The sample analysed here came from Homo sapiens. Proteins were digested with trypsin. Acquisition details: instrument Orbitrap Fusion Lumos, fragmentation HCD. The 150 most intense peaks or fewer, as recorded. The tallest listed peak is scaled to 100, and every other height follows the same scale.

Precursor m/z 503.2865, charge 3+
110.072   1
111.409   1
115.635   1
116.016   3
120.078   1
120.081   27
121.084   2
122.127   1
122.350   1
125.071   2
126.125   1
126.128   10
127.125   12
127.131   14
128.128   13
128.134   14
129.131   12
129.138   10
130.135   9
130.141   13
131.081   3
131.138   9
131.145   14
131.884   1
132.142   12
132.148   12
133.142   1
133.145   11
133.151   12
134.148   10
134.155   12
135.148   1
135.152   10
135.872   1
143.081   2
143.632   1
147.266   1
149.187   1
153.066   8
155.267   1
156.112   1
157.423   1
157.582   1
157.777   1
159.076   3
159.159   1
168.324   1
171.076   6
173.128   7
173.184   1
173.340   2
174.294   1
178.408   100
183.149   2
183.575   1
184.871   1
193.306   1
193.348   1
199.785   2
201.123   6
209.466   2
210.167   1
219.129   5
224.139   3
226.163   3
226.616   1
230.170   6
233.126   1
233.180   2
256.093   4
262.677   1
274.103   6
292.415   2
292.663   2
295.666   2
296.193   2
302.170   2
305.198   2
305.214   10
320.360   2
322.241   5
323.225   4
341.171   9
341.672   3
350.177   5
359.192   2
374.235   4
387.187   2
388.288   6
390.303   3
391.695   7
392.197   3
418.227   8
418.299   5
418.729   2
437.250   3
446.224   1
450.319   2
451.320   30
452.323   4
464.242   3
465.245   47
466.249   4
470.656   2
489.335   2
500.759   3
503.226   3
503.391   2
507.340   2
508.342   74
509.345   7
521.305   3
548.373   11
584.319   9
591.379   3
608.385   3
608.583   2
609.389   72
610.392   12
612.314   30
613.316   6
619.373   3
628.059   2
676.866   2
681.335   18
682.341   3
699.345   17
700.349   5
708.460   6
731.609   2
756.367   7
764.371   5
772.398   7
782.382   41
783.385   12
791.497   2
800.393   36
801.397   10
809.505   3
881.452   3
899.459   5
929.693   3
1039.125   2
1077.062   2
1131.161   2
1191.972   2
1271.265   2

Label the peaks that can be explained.
451.320: y_1 +K[+304.2071], 226.163: y_1++, 508.342: y_2 +G, 609.389: y_3 +T, 305.198: y_3++, 708.460: y_4 +V, 809.505: y_5 +T, 465.245: b_1 +[+304.2071]-C[+57.0215], 612.314: b_2 +F, 699.345: b_3 +S, 800.393: b_4 +T, 899.459: b_5 +V, 591.379: y_3-H2O, 296.193: y_3-H2O++, 791.497: y_5-H2O, 681.335: b_3-H2O, 782.382: b_4-H2O, 881.452: b_5-H2O, 437.250: a_1, 584.319: a_2, 772.398: a_4, 131.081: internal-TG-CO, 159.076: internal-TG, 173.128: internal-TV-CO, 201.123: internal-TV, 302.170: internal-TVT, 359.192: internal-TVTG, 120.081: F immonium, 305.214: cleaved tag, 126.125: reporter, 126.128: reporter, 127.125: reporter, 127.131: reporter, 128.128: reporter, 128.134: reporter, 129.131: reporter, 129.138: reporter, 130.135: reporter, 130.141: reporter, 131.138: reporter, 131.145: reporter, 132.142: reporter, 132.148: reporter, 133.142: reporter, 133.145: reporter, 133.151: reporter, 134.148: reporter, 134.155: reporter, 135.148: reporter, 135.152: reporter, 121.084: F immonium iso1, 452.323: y_1 iso1, 466.249: b_1 iso1, 509.345: y_2 iso1, 610.392: y_3 iso1, 613.316: b_2 iso1, 682.341: b_3-H2O iso1, 700.349: b_3 iso1, 783.385: b_4-H2O iso1, 801.397: b_4 iso1

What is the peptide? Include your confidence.
  [+304.2071]-C[+57.0215]FSTVTGK[+304.2071]	0.99

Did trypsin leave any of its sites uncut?
The peptide contains none.